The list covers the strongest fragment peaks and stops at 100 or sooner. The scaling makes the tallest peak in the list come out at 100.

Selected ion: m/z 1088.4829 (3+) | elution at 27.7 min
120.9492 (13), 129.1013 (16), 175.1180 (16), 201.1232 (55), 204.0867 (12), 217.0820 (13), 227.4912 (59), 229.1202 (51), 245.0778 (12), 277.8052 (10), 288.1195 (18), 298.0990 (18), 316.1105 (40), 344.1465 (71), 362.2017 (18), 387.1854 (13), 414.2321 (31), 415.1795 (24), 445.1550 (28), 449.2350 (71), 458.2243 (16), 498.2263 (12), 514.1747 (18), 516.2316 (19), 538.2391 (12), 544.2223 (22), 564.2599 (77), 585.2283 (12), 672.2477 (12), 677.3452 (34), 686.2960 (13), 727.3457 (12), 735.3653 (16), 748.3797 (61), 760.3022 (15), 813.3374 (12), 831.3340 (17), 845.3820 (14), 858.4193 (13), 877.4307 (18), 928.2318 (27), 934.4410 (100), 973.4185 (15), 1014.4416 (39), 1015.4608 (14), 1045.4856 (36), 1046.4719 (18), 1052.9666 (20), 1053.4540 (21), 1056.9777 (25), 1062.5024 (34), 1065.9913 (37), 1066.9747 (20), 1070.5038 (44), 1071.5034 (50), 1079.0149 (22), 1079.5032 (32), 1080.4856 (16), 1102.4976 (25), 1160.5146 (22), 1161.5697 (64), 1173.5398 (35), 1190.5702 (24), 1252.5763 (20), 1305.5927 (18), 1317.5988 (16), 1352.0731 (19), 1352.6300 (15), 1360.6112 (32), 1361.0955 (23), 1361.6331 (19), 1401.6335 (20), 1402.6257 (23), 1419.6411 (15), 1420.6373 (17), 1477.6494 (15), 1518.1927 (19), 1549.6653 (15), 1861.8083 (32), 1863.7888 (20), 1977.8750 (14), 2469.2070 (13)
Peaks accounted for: y3 362.2017, y4 449.2350, y5 564.2599, y6 677.3452, y7 748.3797, y8 877.4307, y9 934.4410, y10 1062.5024, y11 1190.5702, y12 1305.5927, y13 1419.6411, y17 1861.8083, y19 2+ 1052.9666, y20 2+ 1102.4976, b2 229.1202, b3 344.1465, b4 415.1795, b5 544.2223, b7 760.3022, b8 831.3340, b13 1401.6335, y1-H2O 129.1013, y10-NH3 1045.4856, y11-NH3 1173.5398, y13-NH3 1402.6257, b8-H2O 813.3374, b29-H2O 2+ 1549.6653, a2 201.1232, a4 387.1854, a5 516.2316, int(ES) 217.0820, int(ED) 245.0778, int(AES) 288.1195, int(EDA) 316.1105, int(EDAE) 445.1550, int(DVKD) 458.2243, int(PSEEND) 672.2477, y13 isotope 1420.6373
Hits:
  VEDAESEALDVKDPSEENDQQGEALDSSQK at M+1	about even
  VEDAESEALDVKDPSEEN[Deamidated]DQQGEALDSSQK	less likely
Precursor neutral mass: 3262.427 Da (M+1 peak)

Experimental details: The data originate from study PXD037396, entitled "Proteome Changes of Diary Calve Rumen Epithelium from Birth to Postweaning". The sample was obtained from Bos taurus. The sample: strain: Holstein; material: rumen epithelium. Protease for the digest: trypsin. Instrument: Q Exactive HF (fragmentation by HCD).